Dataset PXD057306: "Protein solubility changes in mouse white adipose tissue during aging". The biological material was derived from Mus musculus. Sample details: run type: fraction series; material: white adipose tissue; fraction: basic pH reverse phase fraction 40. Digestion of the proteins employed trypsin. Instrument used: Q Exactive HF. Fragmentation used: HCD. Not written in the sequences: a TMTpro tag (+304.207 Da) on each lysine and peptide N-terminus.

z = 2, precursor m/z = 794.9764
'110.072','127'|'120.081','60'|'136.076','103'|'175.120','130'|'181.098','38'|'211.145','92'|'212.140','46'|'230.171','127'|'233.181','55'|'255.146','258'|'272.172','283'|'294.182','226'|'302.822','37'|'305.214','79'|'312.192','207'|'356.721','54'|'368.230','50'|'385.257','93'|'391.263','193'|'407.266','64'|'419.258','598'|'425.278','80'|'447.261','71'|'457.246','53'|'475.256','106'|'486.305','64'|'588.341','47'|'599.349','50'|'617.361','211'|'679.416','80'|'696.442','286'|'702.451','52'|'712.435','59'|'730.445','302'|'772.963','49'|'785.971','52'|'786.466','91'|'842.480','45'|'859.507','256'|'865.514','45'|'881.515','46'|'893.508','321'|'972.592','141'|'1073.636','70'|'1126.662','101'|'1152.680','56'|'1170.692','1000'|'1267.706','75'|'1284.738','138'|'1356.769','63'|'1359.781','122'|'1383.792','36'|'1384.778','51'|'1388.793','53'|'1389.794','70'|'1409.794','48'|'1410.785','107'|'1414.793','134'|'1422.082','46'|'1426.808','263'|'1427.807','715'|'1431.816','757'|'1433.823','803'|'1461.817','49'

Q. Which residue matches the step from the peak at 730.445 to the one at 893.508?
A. With a residue mass of 163.063, tyrosine (Y) matches the gap of 163.063.

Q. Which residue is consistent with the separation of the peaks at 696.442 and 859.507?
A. The gap is 163.065, which matches tyrosine (Y), residue mass 163.063.

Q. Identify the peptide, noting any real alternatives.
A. NPTIYPLTLPR, probability 0.99

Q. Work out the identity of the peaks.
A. 136.076 (immonium Y) | 175.120 (y1) | 211.145 (internal PL) | 255.146 (y2-NH3) | 272.172 (y2) | 294.182 (internal PTI-H2O) | 305.214 (whole tag) | 312.192 (internal PTI) | 368.230 (y3-NH3) | 385.257 (y3) | 391.263 (a1) | 419.258 (b1) | 425.278 (internal PLTL) | 475.256 (internal PTIY) | 486.305 (y4) | 599.349 (b3-H2O) | 617.361 (b3) | 679.416 (y6-NH3) | 696.442 (y6) | 702.451 (a4) | 712.435 (b4-H2O) | 730.445 (b4) | 785.971 (precursor-H2O^2+) | 786.466 (precursor-NH3^2+) | 842.480 (y7-NH3) | 859.507 (y7) | 865.514 (a5) | 893.508 (b5) | 972.592 (y8) | 1073.636 (y9) | 1152.680 (y10-H2O) | 1170.692 (y10)